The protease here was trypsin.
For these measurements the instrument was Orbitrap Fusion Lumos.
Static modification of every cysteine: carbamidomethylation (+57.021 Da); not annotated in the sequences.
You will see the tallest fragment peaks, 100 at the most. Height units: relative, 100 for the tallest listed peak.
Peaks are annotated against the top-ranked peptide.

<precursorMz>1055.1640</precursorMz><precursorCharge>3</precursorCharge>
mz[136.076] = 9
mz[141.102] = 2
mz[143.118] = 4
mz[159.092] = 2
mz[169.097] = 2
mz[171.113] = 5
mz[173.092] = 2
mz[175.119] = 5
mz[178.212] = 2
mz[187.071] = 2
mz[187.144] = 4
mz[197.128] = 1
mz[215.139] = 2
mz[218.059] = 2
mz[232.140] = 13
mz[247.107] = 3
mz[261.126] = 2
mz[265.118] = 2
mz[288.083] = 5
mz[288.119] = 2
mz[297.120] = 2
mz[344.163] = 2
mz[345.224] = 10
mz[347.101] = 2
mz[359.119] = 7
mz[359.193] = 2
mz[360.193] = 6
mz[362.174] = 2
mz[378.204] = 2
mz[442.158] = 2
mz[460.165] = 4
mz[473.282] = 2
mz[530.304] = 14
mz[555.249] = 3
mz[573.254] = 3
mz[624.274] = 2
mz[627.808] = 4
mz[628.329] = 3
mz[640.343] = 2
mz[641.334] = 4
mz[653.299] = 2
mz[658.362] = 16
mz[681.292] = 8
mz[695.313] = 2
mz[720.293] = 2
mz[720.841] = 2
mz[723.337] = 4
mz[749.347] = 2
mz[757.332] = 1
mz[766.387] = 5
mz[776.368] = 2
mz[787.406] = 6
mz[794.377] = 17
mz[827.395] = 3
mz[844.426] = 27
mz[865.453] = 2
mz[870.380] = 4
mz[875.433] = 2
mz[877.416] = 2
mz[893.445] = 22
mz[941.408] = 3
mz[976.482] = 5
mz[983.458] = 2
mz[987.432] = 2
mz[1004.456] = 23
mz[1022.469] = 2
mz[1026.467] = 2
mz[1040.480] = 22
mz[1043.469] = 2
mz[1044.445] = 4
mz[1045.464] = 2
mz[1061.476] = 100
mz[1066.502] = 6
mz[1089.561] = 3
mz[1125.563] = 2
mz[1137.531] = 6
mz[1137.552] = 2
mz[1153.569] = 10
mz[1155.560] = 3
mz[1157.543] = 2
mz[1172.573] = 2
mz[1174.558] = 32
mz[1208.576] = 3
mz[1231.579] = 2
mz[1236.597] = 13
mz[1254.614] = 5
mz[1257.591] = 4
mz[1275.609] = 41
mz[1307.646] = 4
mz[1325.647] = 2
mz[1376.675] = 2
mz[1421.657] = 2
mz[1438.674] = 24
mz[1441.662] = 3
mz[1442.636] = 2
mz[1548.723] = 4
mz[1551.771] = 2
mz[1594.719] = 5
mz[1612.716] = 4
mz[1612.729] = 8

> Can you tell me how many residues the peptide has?
Number of residues: 30.

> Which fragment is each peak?
y10 1061.48; y12 1275.61; y11 1174.56; y8 844.43; y13 1438.67; y9 1004.46; b10 1040.48; b9 893.45; b8 794.38; y6 658.36; y5 530.30; y2 232.14; b12-H2O 1236.60; b11 1153.57; y3 345.22; immonium Y 136.08; b7 681.29; b16 1612.73; internal ADGD 359.12; y7 787.41; internal LVM[Oxidation] 360.19; b12 1254.61; b2 171.11; y1 175.12; a8 766.39; b16-H2O 1594.72; internal DGD 288.08; b10-CH4SO 976.48; y6-NH3 641.33; b12++ 627.81; y12-H2O 1257.59; a2 143.12; y10-NH3 1044.45; internal LT-CO 187.14; b16-CH4SO 1548.72; b13-H2O 1307.65; b11-CH4SO 1089.56; y8-NH3 827.40; internal YT-H2O 247.11; b13 1325.65; internal GC 218.06; a7 653.30; y4 473.28; internal YT 265.12; internal M[Oxidation]L 261.13; b10-H2O 1022.47; b14-CH4SO 1376.68; y13-NH3 1421.66; internal M[Oxidation]LT-H2O 344.16; internal AD 187.07; a9 865.45; b15++ 749.35; b14++ 720.84; internal LT 215.14; y10-H2O 1043.47; internal TA 173.09; internal TAD 288.12; internal M[Oxidation]LT 362.17; y9-NH3 987.43; b9-H2O 875.43; a11 1125.56; internal LYT 378.20; y11-NH3 1157.54; internal CGE 347.10; internal LT-H2O 197.13

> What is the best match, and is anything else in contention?
1) VASGNDHLVM[Oxidation]LTADGDLYTLGCGEQGQLGR, 0.99

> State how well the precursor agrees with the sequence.
Theory gives m/z 1055.1643; the error is then -0.3 ppm.

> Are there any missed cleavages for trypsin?
None were missed.

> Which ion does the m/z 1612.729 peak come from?
The ion b16 accounts for m/z 1612.729: the first 16 residues (VASGNDHLVMLTADGD), charge 1+.

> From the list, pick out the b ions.
b2, b7, b8, b9, b10, b11, b12, b13, b14, b15 and b16.